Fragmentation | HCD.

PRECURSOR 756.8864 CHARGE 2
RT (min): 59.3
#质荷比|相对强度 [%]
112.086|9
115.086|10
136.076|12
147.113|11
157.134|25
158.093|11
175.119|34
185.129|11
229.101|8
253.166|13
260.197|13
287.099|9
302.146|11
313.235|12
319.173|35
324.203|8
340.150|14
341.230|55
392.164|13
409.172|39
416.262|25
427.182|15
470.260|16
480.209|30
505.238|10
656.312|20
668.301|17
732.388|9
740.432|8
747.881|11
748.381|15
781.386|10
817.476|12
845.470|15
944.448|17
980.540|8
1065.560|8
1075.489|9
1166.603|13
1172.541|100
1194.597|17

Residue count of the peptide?
Length: 13 residues.

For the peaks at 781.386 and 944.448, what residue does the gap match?
Subtraction gives 163.062, which matches the residue mass of tyrosine (Y) (163.063).

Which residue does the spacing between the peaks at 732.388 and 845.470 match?
The observed gap, 113.082, agrees with the residue mass of leucine or isoleucine (L/I), 113.084.

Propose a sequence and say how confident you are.
ALRPMYIYGEGSR [very high, 99%]

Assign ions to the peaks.
immonium R-NH3 at 112.09, immonium Y at 136.08, a2+ at 157.13, y1-NH3+ at 158.09, y1+ at 175.12, b2+ at 185.13, int(PM) at 229.10, y3-NH3+ at 302.15, a3+ at 313.24, y3+ at 319.17, b3-NH3+ at 324.20, b3+ at 341.23, int(PMY) at 392.16, y5+ at 505.24, y11-NH3++ at 656.31, y6+ at 668.30, b6+ at 732.39, parent-H2O++ at 747.88, parent-H2O++ isotope at 748.38, y7+ at 781.39, a7+ at 817.48, b7+ at 845.47, y8+ at 944.45, b9+ at 1065.56, y9+ at 1075.49, a10+ at 1166.60, y10+ at 1172.54, b10+ at 1194.60

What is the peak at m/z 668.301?
The ion at m/z 668.301 is y6+, corresponding to the last 6 residues (YGEGSR), charge 1+.